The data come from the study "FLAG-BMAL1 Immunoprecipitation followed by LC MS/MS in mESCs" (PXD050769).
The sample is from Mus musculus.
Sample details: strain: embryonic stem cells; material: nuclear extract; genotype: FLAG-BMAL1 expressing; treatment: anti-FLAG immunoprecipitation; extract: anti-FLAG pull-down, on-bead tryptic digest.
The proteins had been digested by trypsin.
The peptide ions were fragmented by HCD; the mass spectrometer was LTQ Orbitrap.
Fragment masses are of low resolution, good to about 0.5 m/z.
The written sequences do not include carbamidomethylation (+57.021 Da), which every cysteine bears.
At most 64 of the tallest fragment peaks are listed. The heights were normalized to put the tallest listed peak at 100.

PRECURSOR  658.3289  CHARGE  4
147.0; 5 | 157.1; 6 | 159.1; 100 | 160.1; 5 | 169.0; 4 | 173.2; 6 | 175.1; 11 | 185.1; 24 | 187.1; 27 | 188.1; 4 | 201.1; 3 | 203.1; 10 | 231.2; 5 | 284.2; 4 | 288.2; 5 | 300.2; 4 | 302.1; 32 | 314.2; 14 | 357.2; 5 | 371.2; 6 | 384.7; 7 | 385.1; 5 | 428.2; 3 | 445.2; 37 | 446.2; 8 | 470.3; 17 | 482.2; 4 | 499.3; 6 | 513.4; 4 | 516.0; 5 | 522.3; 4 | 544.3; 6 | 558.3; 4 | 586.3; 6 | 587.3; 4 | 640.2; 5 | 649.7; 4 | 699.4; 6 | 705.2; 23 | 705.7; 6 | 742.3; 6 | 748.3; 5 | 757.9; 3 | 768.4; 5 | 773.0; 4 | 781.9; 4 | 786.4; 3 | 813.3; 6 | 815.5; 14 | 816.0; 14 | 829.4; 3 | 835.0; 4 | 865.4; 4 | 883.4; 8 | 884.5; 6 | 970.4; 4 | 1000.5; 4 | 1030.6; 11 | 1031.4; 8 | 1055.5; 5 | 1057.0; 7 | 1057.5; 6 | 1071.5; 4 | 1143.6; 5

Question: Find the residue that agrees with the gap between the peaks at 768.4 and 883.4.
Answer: The spacing of 115.0 matches aspartate (D), whose residue mass is 115.0.

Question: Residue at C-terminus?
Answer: Lysine [K].

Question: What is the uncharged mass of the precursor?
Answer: It is 2629.286 Da, since (m/z − 1.00728) × 4 gives that value.

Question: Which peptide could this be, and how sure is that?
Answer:
1. SVTTEPSSLKSPDASIFDSHVPSNK [0.99]

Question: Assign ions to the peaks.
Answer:
147.0	y1
445.2	y4
544.3	y5
768.4	y7
384.7	y7++
883.4	y8
1143.6	y10
1057.0	y20++
705.2	y20+++
815.5	y23+++
187.1	b2
288.2	b3
428.2	y4-NH3
371.2	b4-H2O
159.1	a2
1030.6	b10 or y9
446.2	y4 isotope

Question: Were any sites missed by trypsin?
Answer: Cleavage did not occur after K10; the total is 1.